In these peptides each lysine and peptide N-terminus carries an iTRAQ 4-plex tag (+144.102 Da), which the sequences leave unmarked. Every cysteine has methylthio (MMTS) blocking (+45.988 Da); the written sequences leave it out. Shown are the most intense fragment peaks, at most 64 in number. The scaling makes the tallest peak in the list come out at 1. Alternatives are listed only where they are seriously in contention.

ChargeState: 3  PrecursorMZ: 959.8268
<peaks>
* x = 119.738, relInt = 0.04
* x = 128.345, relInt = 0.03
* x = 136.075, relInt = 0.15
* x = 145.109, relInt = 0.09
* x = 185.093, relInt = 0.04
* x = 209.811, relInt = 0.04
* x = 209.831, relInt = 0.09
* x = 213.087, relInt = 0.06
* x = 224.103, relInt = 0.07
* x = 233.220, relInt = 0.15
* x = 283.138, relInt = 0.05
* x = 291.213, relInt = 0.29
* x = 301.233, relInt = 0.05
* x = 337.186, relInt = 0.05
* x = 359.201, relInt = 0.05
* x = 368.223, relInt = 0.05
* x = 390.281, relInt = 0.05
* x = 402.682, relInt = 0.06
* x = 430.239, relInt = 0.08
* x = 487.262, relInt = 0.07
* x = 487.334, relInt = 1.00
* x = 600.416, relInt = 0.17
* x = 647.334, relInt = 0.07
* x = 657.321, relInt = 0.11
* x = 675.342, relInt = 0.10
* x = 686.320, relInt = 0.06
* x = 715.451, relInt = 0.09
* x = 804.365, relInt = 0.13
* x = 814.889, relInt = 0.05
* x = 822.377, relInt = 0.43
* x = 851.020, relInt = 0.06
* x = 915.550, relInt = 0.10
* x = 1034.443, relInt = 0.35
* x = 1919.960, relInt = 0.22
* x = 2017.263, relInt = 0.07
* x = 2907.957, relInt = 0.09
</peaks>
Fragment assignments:
* 145.109 = whole tag
* 185.093 = int(PD-CO)
* 213.087 = int(PD)
* 291.213 = y1
* 359.201 = b2
* 390.281 = y2
* 430.239 = b3
* 487.334 = y3
* 600.416 = y4
* 657.321 = b6-H2O
* 675.342 = b6
* 715.451 = y5
* 804.365 = b7-H2O
* 822.377 = b7
* 915.550 = y7
* 1034.443 = b9
Candidates:
- DVASGTM[+15.9949]PDPGSLVASDTTSLDIPVK	0.90
Modifications: oxidation on M7; Molecular formula: C117[13C]6H205N29[15N]2O45S; Monoisotopic mass: 2876.4569 Da; Mass error: +0.6 ppm; Matched intensity: 67%; Bond coverage: 11 of 25; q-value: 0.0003; Order taken from the database: D1-V2, S4-T6, P8-D9, P10-T19, S20-L21

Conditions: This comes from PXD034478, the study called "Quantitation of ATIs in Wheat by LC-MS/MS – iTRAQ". The study covers Triticum aestivum and Triticum turgidum subsp. durum. Amylase/trypsin inhibitors (ATIs) were silenced in common wheat (Bobwhite, by RNAi) and durum wheat (Svevo, by CRISPR-Cas9 editing), and controls and silenced lines were compared by several LC-MS/MS quantitation approaches. In this iTRAQ dataset each durum or common wheat repetition combined the control cultivar (two channels) and one silenced line (two channels) in a 4-plex, fractionated into 12 high-pH fractions. Recorded for this sample: material: wholemeal flour (grain); extract: total extractable protein (50% 1-propanol, Tris-HCl, DTT), tryptic peptides; itraq mix: control cultivar (114, 116) and ATI-silenced line (115, 117). Proteins were proteolysed with trypsin. The instrument used was Q Exactive HF.